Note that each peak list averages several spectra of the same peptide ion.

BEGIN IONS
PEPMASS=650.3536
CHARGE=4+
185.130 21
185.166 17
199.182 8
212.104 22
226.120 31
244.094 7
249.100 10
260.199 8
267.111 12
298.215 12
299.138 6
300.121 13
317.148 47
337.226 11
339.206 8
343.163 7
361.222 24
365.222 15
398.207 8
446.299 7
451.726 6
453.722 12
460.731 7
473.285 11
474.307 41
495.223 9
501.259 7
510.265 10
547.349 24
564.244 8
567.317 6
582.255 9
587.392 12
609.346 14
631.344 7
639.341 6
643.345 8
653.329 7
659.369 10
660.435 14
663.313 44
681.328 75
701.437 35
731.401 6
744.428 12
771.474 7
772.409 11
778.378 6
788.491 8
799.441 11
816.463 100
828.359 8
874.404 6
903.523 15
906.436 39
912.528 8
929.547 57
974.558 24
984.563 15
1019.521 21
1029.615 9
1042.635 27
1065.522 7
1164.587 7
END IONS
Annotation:
m/z 260.20: y2
m/z 446.30: y4
m/z 547.35: y5
m/z 660.44: y6
m/z 788.49: y7
m/z 903.52: y8
m/z 974.56: y9
m/z 185.13: b2
m/z 298.22: b3
m/z 1029.62: b9
m/z 731.40: b13++
m/z 771.47: y7-NH3
Potential peptides: {"ALIVTDRFLFNNGYADQITSVLK": "confident, 99%"}
Modified residues: none; Chemical formula: C119H188N30O35; Intensity explained: 14%; Taxon: Escherichia coli; Residues the ladder does not order: A1-L2, V4-L9, F10-G13, S20-V21, L22-K23

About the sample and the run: Biological source: Escherichia coli. Which fragmentation method? HCD.